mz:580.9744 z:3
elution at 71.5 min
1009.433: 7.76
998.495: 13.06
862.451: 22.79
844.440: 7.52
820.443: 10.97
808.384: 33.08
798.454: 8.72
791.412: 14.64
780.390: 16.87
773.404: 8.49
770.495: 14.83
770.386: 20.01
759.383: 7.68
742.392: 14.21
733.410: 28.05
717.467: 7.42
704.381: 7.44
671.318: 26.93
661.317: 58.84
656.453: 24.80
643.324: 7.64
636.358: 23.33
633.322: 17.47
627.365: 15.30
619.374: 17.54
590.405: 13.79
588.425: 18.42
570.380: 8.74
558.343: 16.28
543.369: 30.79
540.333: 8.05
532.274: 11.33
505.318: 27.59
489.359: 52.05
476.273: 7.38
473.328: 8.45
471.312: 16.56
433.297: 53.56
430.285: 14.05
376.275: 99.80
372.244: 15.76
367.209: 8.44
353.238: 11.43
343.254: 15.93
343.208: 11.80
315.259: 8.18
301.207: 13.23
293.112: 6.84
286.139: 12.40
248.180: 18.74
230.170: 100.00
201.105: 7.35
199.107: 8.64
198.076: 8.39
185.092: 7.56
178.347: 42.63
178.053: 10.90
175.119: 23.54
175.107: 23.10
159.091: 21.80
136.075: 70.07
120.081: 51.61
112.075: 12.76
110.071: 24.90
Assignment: (+229.16)-GMNEFISPMEK(+229.16)
Estimated probability: 99%
Other candidates: none close
Chemical formula: C71[13C]8H127N15[15N]2O22S2
Calculated mass: 1739.8992 Da
Precursor error: +1.2 ppm
Matched intensity: 36%
Bonds covered: 8 of 10
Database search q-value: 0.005
Observed mass: 1739.901 Da
Order not shown by the fragments: G1-N3
Peaks accounted for: {"F immonium": 120.081, "whole tag": 230.170, "y4++": 367.209, "y1": 376.275, "y2": 505.318, "b3": 532.274, "a4": 633.322, "y3": 636.358, "b4": 661.317, "y4": 733.410, "a5": 780.390, "b5": 808.384, "y5": 820.443}

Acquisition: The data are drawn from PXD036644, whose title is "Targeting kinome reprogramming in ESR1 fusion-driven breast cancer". The study's record names Homo sapiens and Mus musculus. The sample: material: patient-derived xenograft tumor; clinical group: ER-positive breast cancer; fraction: 05. Protein cleavage by trypsin. Fragmentation by HCD; spectra measured on LTQ Orbitrap.